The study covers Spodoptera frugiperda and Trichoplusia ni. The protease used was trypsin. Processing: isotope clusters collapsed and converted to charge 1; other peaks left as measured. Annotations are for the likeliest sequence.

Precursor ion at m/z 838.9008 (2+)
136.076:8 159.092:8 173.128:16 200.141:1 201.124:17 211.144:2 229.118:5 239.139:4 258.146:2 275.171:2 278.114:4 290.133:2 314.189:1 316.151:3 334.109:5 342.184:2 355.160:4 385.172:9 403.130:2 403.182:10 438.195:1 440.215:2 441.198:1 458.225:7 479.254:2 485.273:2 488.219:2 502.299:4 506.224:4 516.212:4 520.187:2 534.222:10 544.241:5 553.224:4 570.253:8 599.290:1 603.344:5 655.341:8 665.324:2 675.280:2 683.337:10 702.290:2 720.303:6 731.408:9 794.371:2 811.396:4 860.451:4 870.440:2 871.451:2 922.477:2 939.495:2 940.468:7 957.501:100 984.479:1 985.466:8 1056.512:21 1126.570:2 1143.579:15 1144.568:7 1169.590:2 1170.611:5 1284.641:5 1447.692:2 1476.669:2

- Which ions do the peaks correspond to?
  159.092: W immonium, 173.128: a2, 201.124: b2, 258.146: y2-NH3, 275.171: y2, 316.151: internal-LSD, 334.109: internal-SDM, 355.160: internal-PEGA, 385.172: b4-H2O, 403.182: b4, 479.254: y9^2+, 485.273: y4-NH3, 502.299: y4, 516.212: b5-H2O, 520.187: internal-SDMW, 534.222: b5, 570.253: internal-PEGATN, 603.344: y5, 702.290: b6-H2O, 720.303: b6, 731.408: y7, 860.451: y8, 939.495: y9-H2O, 940.468: y9-NH3, 957.501: y9, 1143.579: y10, 1476.669: y13

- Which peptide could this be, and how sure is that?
  SLSDMWPEGATNIQK
P(correct): 0.99